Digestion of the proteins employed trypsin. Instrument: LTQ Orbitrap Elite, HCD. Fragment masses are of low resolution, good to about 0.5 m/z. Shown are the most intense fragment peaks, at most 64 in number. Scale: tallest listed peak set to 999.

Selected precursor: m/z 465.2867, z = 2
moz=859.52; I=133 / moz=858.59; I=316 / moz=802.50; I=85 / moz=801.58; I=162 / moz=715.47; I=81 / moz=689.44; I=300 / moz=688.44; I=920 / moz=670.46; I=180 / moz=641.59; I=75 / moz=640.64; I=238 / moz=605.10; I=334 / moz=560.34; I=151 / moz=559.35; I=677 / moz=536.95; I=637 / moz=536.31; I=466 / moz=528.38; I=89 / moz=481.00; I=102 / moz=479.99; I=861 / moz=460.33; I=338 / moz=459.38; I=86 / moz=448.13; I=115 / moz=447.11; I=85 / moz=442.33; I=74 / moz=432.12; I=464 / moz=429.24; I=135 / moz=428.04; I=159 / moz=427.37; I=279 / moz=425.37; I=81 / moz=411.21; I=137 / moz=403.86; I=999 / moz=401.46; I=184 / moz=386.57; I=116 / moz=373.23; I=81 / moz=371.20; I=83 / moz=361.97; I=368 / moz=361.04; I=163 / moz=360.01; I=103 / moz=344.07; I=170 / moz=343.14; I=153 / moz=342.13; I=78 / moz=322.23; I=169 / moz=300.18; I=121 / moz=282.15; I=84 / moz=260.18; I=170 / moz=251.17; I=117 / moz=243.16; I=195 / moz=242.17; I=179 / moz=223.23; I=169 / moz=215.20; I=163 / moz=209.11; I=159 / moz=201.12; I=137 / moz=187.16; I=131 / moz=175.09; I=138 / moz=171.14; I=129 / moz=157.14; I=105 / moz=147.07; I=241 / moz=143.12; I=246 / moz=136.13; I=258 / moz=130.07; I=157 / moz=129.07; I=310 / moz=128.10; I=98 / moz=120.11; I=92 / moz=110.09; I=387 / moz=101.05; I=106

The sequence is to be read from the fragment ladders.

The precursor m/z of 465.2867 at charge 2+ translates to a neutral mass of 928.559 Da.

We read the y series from the C-terminus, starting from water plus a proton (19.018):
y1 147.07: +128.05 = K/Q
y2 260.18: +113.11 = L/I
y3 373.23: +113.05 = L/I
y4 460.33: +87.10 = S
y5 559.35: +99.02 = V
y6 688.44: +129.09 = E
y7 801.58: +113.14 = L/I
y8 858.59: +57.01 = G
Intact peptide (MH+) less the final y ion: 70.98 = A

Reading from the N-terminal end, the b series starts at a proton (1.007):
b? 129.07: +128.06 = a gap that may be K/Q, or A + G (this step gives no order)
b? 242.17: +113.10 = L/I
b? 371.20: +129.03 = E

Matched to AGLEVSLIK, 928.559 Da calc. The mass differences alone cannot distinguish L from I or K from Q.

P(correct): 99%
Identified fragments: a2 (101.05); b2 (129.07); y1 (147.07); b3 (242.17); y2-NH3 (243.16); y2 (260.18); b4 (371.20); y3 (373.23); y7 2+ (401.46); y4-H2O (442.33); y4 (460.33); y5 (559.35); y5 isotope (560.34); b7 or y6-H2O (670.46); y6 (688.44); y6 isotope (689.44); y7 (801.58); y7 isotope (802.50); y8 (858.59); y8 isotope (859.52)